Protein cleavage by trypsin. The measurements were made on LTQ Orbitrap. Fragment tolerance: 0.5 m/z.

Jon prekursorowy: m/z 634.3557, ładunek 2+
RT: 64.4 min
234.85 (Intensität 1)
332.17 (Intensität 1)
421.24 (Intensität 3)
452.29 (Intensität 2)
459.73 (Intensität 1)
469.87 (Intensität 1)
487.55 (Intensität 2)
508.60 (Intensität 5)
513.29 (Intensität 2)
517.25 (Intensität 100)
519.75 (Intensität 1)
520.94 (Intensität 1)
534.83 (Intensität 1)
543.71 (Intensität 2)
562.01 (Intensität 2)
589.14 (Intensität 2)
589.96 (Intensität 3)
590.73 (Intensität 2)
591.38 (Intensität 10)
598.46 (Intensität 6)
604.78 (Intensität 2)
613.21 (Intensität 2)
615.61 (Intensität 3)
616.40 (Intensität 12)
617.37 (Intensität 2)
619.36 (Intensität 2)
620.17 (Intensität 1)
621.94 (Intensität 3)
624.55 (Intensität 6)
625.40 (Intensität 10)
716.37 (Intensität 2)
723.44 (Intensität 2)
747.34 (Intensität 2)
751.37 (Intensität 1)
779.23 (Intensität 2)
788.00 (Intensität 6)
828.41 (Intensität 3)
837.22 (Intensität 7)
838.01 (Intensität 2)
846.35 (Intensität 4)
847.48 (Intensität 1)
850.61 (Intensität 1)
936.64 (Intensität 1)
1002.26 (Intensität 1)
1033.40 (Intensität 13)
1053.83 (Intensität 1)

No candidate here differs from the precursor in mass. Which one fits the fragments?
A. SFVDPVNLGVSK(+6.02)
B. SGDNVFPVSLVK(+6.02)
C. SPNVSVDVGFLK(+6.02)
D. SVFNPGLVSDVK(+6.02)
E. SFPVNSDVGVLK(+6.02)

Choice E, SFPVNSDVGVLK(+6.02).

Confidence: confident
Labelled peaks: y10 2+ (517.25), parent-H2O 2+ (625.40), b7 (747.34), b8-H2O (828.41), y8 (837.22), b8 (846.35), b8 isotope (847.48), y10 (1033.40)